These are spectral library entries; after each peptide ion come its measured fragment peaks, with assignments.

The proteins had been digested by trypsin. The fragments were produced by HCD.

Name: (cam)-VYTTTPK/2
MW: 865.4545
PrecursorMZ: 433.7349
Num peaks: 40
70.066 9 imm. P
72.081 15 imm. V
74.061 6 imm. T
84.045 3
84.081 26 imm. K-NH3
86.097 4
98.984 2
102.055 2
110.072 3
116.071 2
120.081 6
129.102 100 a1
130.086 2 y1-NH3
136.076 17 imm. Y
138.091 2
147.113 5 y1
148.076 3
161.092 3
175.119 3
185.092 3
189.087 3
219.149 4
226.154 5 y2-H2O
231.112 4
240.133 3
244.165 25 y2
247.144 7
265.119 2 YT internal
292.165 15 a2
320.159 2 b2
345.212 3 y3
402.217 2
424.727 3 precursor-H2O²⁺
446.260 2 y4
456.291 2
547.307 19 y5
555.359 2
692.356 2 y6-H2O
710.371 13 y6
722.365 2
Assignment confidence: 85%

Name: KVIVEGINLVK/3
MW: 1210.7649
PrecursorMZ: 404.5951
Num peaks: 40
84.045 26 imm. E-H2O
84.081 64 imm. K-NH3
86.097 100 imm. L/I
87.056 7 imm. N
101.108 5 a1
102.055 51 imm. E
129.102 24 y1-H2O
130.050 6
130.086 12 y1-NH3
143.118 14 GI-CO internal
147.113 26 y1
171.113 5 GI internal
183.149 13
185.165 11 VI-CO internal
197.165 11
200.139 14 IN-CO internal
213.160 7 VI internal
228.134 19 IN internal
228.169 6 b2
246.181 20 y2
285.156 14 GIN internal
323.243 8 b3-H2O
327.203 8 NLV internal
341.254 27 b3
359.265 8 y3
377.177 4
396.184 4
398.237 6 GINL internal
412.328 8 a4
440.323 29 b4
456.281 8 y4-NH3
473.308 37 y4
476.246 6
509.264 4
586.390 4 y5
608.378 4 b6-H2O
626.387 20 b6
643.413 26 y6
754.445 6 y7-H2O
772.457 6 y7
Assignment confidence: 99%